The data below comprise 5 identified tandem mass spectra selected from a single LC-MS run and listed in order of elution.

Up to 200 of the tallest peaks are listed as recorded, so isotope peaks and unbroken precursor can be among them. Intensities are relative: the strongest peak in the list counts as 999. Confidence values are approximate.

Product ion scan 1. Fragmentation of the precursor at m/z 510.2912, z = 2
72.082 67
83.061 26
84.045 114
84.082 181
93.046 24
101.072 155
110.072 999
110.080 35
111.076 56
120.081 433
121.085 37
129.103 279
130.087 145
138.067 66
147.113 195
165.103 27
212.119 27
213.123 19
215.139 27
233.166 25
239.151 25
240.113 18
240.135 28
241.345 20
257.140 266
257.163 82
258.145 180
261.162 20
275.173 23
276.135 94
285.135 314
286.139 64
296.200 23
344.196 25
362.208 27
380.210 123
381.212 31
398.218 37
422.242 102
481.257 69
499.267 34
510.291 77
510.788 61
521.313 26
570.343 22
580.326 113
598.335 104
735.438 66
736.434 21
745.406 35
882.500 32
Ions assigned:
- 147.113: y1+ +K
- 275.173: y2+ +Q
- 422.242: y3+ +F
- 521.313: y4+ +V
- 261.162: y4++
- 735.438: y6+ +LT
- 882.500: y7+ +F
- 285.135: b2+ +HF
- 398.218: b3+ +L
- 499.267: b4+ +T
- 598.335: b5+ +V
- 745.406: b6+ +F
- 129.103: y1-H2O+
- 130.087: y1-NH3+
- 257.163: y2-H2O+
- 380.210: b3-H2O+
- 481.257: b4-H2O+
- 580.326: b5-H2O+
- 257.140: a2+
- 570.343: a5+
- 510.291: precursor++
- 215.139: LT internal
- 276.135: FQ internal
- 344.196: FLT-H2O internal
- 362.208: FLT internal
- 72.082: imm V
- 84.045: imm Q-NH3
- 84.082: imm K-NH3
- 101.072: imm Q
- 110.072: imm H
- 120.081: imm F
- 111.076: imm H M+1
- 121.085: imm F M+1
- 286.139: b2+ M+1
- 381.212: b3-H2O+ M+1
- 510.788: precursor++ M+1
Interpretation: HFLTVFQK, firm
Mass error: +7.7 ppm | Order not shown by the fragments: none

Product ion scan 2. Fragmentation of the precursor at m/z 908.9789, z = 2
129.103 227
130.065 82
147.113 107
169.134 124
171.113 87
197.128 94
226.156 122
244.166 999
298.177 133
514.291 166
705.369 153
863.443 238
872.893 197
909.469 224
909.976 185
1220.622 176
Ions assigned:
- 147.113: y1+ +K
- 244.166: y2+ +P
- 705.369: y7+
- 1220.622: y12+
- 171.113: b2+ +IG
- 129.103: y1-H2O+
- 226.156: y2-H2O+
- 169.134: PV-CO internal
- 197.128: PV internal
- 298.177: TPV internal
Interpretation: IGETPVTTAIEGM(+15.99)SGIPK, good
Mass error: +7.9 ppm | Order not shown by the fragments: I1-G2, E3-V6, T7-E11, G12-I16

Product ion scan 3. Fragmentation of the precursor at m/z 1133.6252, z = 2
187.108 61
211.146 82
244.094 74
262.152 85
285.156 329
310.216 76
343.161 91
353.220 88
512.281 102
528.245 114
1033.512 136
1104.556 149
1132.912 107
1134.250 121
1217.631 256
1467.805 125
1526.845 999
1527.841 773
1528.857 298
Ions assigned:
- 1033.512: y9+
- 1104.556: y10+ +A
- 1217.631: y11+ +I
- 1526.845: y14+ +PLV
- 285.156: b3+ +ING
- 512.281: b5+ +IN
- 187.108: SV internal
- 211.146: PL internal
- 244.094: NE internal
- 343.161: NEV internal
- 1527.841: y14+ M+1
- 1528.857: y14+ M+2
Interpretation: INGINEVPLVIANESVDTLQK, good
Mass error: +6.3 ppm | Order not shown by the fragments: I1-G3, I4-N5, E6-V7, P8-V10, N13-K21

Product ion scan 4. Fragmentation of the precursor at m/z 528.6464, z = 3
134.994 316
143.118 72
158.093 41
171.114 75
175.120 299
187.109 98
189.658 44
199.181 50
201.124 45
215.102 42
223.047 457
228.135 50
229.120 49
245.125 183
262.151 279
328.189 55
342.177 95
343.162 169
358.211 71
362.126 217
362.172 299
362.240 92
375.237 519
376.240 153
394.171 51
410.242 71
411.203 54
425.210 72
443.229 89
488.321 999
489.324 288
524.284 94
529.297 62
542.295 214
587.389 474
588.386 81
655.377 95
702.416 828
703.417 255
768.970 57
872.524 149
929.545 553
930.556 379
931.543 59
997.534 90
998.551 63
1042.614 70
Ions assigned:
- 175.120: y1+ +R
- 262.151: y2+ +S
- 375.237: y3+ +I
- 488.321: y4+ +L
- 587.389: y5+ +V
- 702.416: y6+ +D
- 872.524: y8+ +GL
- 929.545: y9+ +G
- 342.177: b4+
- 542.295: b6+ +SL
- 655.377: b7+ +I
- 997.534: b11+
- 158.093: y1-NH3+
- 245.125: y2-NH3+
- 358.211: y3-NH3+
- 411.203: b5-H2O+
- 524.284: b6-H2O+
- 143.118: IG-CO internal
- 171.114: IG internal
- 187.109: DV-CO internal
- 201.124: SL internal
- 215.102: DV internal
- 228.135: IGG internal
- 229.120: LD internal
- 328.189: LDV internal
- 343.162: GGLD internal
- 376.240: y3+ M+1
- 489.324: y4+ M+1
- 703.417: y6+ M+1
- 930.556: y9+ M+1
Interpretation: VGGQSLIGGLDVLISR, firm
Mass error: +8.3 ppm | Order not shown by the fragments: V1-Q4, S5-L6, G9-L10

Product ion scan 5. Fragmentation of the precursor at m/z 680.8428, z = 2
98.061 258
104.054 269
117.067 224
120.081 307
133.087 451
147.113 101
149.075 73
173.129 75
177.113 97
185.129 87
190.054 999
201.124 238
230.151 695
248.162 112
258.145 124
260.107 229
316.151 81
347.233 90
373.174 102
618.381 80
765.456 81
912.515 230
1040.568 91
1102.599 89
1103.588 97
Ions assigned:
- 147.113: y1+ +K
- 248.162: y2+ +T
- 347.233: y3+ +V
- 618.381: y6+ +GTI
- 765.456: y7+ +F
- 912.515: y8+ +F
- 1040.568: y9+ +Q
- 190.054: b1+ +(+42.01)-M(+15.99)
- 230.151: y2-H2O+
- 173.129: VT-CO internal
- 201.124: VT internal
- 260.107: MQ internal
- 104.054: imm M
- 120.081: imm F
Interpretation: (+42.01)-M(+15.99)MQFFGTIVTK, good; alternatively (+42.01)-MM(+15.99)QFFGTIVTK, speculative
Mass error: +10.5 ppm | Order not shown by the fragments: G6-I8

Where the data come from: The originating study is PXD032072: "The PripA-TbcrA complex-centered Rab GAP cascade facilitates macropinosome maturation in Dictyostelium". Source species: Dictyostelium discoideum. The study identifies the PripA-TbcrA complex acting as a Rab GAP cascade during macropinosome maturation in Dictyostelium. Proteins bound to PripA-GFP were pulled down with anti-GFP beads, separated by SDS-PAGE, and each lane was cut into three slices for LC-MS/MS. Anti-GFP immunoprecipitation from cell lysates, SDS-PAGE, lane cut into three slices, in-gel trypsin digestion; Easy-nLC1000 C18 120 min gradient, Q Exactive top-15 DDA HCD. Proteins were digested with trypsin. The instrument in this experiment was Q Exactive; ions were fragmented by HCD.